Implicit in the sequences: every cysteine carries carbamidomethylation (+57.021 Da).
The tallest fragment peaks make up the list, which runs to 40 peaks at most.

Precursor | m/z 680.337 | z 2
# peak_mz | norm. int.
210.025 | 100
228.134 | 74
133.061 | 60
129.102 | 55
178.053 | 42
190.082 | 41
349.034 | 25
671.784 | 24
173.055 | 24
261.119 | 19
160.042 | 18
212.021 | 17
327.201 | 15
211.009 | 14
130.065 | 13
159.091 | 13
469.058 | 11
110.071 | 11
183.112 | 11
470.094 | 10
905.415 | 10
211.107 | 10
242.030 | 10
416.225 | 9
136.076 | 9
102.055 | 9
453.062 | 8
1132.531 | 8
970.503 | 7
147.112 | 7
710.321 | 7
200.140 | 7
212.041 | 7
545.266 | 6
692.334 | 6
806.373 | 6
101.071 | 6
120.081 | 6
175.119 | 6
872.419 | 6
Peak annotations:
ion	m/z
imm. Q	101.071
imm. E	102.055
y1	133.061
imm. W	159.091
y2-NH3	173.055
y2	190.082
a2	200.140
b2-NH3	211.107
b2	228.134
y3	261.119
b3	327.201
y8	905.415
b8	970.503
y10	1132.531
Best match: LNVQKSNWEAGN (99%)
Bonds covered: 7 of 11
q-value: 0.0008
Observed mass: 1358.659 Da
Cleavage: one end was not made by the enzyme
Order taken from the database: L1-N2, K5-W8

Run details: Species in the dataset: Homo sapiens and Mus musculus. Digestion protease: trypsin. Acquisition instrument: Q Exactive.